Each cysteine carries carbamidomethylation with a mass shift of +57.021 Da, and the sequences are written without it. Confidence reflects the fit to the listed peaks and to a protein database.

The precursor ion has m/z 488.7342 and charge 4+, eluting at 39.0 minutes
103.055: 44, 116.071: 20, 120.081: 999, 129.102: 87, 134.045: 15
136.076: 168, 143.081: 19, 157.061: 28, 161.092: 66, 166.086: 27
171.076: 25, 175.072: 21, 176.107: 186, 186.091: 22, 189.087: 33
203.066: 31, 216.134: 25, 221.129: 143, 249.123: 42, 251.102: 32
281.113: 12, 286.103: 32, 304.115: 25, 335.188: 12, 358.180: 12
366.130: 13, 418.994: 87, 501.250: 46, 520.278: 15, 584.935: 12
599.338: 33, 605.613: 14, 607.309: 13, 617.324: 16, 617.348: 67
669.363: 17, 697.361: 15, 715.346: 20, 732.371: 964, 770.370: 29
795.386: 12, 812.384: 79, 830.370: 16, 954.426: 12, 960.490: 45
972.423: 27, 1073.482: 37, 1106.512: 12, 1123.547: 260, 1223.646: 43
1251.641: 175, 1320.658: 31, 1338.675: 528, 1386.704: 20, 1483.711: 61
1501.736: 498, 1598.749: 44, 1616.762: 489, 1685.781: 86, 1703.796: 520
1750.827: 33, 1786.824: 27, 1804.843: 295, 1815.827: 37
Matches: {"FTSDYSKYLDSRRAQD": "99%"}
Elemental formula: C84H126N24O30
Matched intensity: 84%
Bonds covered: 10 of 15
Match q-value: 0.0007
Precursor neutral mass: 1950.908 Da
Order taken from the database: L9-D10, S11-Q15
Fragment assignments: 120.081 imm(F); 134.045 y1; 136.076 imm(Y); 161.092 int. TS-CO; 171.076 int. TS-H2O; 175.072 int. SD-CO; 189.087 int. TS; 203.066 int. SD; 216.134 int. SK; 221.129 a2; 249.123 b2; 251.102 int. YS; 286.103 int. TSD-H2O; 304.115 int. TSD; 358.180 y6-NH3++; 366.130 int. SDY; 501.250 y12+++; 520.278 int. KYLD; 617.324 y10-H2O++; 715.346 y6-NH3; 732.371 y6; 830.370 y7-NH3; 960.490 y8; 1106.512 y9-NH3; 1123.547 y9; 1251.641 y10; 1320.658 y11-H2O; 1338.675 y11; 1501.736 y12; 1598.749 y13-H2O; 1616.762 y13; 1685.781 y14-H2O; 1703.796 y14; 1786.824 y15-H2O; 1804.843 y15

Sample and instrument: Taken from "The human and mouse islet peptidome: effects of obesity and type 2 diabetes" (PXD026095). The study's record names Homo sapiens and Mus musculus. The study characterises the peptidome of human and mouse pancreatic islets and how obesity and type 2 diabetes affect it, including how much GLP-1 islets make. Islets from high fat diet and chow-fed mice and from nondiabetic and type 2 diabetic donors were compared, together with sorted mouse alpha, beta and delta cells, mouse islet incubation supernatants and plasma from diabetic and control subjects. Was there a digestion step? No, the peptides were measured without protease treatment. The instrument was Q Exactive.